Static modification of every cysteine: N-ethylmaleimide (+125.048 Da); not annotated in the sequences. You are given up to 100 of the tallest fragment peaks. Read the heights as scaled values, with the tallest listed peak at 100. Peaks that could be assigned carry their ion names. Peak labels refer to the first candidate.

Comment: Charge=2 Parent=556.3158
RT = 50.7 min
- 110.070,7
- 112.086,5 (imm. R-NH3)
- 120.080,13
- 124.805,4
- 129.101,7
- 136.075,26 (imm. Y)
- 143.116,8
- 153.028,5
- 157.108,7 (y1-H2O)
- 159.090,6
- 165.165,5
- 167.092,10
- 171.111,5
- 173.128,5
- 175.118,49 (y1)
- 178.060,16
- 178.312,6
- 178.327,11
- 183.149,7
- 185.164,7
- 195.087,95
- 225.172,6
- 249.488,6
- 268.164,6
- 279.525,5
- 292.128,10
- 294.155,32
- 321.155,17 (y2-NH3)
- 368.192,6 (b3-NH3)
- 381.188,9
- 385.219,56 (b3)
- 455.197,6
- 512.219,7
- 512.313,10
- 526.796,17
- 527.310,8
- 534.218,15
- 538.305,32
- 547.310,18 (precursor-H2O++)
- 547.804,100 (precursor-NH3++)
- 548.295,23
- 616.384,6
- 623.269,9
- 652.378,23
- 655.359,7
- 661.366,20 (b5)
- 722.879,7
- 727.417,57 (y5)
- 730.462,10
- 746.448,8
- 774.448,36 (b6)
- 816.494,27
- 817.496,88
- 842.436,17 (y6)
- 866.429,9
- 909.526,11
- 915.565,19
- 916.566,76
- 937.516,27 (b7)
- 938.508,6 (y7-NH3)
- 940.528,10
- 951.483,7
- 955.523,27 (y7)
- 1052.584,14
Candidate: RLDYILYR [0.99]
Molecular formula: C52H82N14O13
Theoretical neutral mass: 1110.6186 Da
Mass error: -1.4 ppm
Matched intensity: 39%
Backbone bonds with an ion: 6 of 7
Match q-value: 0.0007

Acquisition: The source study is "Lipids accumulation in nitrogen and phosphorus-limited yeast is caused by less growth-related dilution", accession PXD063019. Organisms in this study: Yarrowia lipolytica and Rhodotorula toruloides. Conditions of this sample: strain: IFO0880; material: cells; method: label-free data-dependent acquisition, Orbitrap Fusion Lumos. Protein cleavage by trypsin. Fragmented using HCD.